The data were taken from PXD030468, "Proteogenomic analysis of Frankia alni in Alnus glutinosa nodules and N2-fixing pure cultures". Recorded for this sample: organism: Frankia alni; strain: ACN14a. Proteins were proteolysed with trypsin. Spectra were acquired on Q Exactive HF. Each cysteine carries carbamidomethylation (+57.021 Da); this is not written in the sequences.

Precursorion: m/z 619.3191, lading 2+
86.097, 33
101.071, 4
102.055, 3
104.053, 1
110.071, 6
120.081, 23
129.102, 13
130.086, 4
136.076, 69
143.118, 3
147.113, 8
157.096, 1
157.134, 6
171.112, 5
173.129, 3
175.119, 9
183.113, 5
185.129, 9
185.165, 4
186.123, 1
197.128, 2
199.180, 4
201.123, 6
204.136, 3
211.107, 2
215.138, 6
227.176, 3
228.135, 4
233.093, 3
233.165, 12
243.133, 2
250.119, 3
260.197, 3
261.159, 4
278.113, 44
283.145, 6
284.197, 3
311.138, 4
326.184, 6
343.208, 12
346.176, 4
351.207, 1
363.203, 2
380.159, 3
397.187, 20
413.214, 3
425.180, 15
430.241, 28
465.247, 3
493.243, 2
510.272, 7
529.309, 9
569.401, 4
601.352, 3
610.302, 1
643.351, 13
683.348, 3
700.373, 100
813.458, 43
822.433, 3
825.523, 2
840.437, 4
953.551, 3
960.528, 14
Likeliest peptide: GGYFIGNVSPAR 0.99
Modifications: none
Precursor error: -1.2 ppm
Intensity explained: 76%
Bond coverage: 8 of 11
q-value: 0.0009
Labelled peaks: 86.097 is imm(L/I), 120.081 is imm(F), 136.076 is imm(Y), 143.118 is int(IG-CO), 171.112 is int(IG), 175.119 is y1+, 233.165 is int(FI-CO), 250.119 is a3+, 261.159 is int(FI), 278.113 is b3+, 283.145 is int(YF-CO), 311.138 is int(YF), 326.184 is y3-NH3+, 343.208 is y3+, 397.187 is a4+, 413.214 is y4-NH3+, 425.180 is b4+, 430.241 is y4+, 529.309 is y5+, 643.351 is y6+, 683.348 is y7-NH3+, 700.373 is y7+, 813.458 is y8+, 960.528 is y9+